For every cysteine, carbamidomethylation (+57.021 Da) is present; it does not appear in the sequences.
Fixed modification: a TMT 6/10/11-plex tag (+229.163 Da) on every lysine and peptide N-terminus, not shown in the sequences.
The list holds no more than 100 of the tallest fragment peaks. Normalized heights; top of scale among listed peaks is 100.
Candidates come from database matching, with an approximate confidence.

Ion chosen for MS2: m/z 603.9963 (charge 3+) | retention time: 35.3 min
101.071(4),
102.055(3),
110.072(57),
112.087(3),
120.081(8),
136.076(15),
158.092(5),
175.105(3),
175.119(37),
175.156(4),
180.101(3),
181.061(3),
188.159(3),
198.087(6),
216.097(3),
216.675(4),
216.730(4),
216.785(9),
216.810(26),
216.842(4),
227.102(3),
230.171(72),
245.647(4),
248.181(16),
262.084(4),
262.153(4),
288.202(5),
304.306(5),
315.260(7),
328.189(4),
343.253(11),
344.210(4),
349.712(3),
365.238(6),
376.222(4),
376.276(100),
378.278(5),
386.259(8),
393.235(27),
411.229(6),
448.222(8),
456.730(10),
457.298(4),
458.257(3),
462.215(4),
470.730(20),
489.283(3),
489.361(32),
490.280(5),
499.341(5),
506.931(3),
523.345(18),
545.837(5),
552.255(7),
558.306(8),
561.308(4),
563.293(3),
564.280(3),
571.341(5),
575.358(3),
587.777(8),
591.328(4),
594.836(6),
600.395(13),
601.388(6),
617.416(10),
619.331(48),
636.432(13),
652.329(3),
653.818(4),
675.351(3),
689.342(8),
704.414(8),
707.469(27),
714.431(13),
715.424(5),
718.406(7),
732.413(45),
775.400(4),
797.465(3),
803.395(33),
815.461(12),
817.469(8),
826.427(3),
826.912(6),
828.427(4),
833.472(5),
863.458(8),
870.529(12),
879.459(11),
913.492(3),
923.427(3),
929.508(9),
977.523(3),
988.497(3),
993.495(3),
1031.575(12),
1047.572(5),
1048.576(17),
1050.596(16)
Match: QAEMNHYALFK
Conf.: secure
Alternatives: none
Mods: only the fixed ones; Formula: C77[13C]8H130N18[15N]2O21S; Precursor error: +1.2 ppm; Explained intensity: 40%; Backbone bonds with an ion: 8 of 10; Protein's organism: Rattus norvegicus
Peak labels: Q immonium (101.071), E immonium (102.055), H immonium (110.072), F immonium (120.081), Y immonium (136.076), cleaved tag (230.171), y1 (376.276), b6-17(2+) (462.215), b6(2+) (470.730), y2 (523.345), b7(2+) (552.255), b3 (558.306), y7(2+) (561.308), b8(2+) (587.777), y3 (636.432), b4 (689.342), y4 (707.469), a5 (775.400), b5 (803.395), y5 (870.529), b6-17 (923.427)

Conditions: The biological material was derived from Rattus norvegicus. Recorded for this sample: material: adenohypophysis; multiplexed conditions: negative control and GnRH (gonadorelin) treated. Enzyme: trypsin. Precursors were fragmented using HCD; instrument: Q Exactive HF.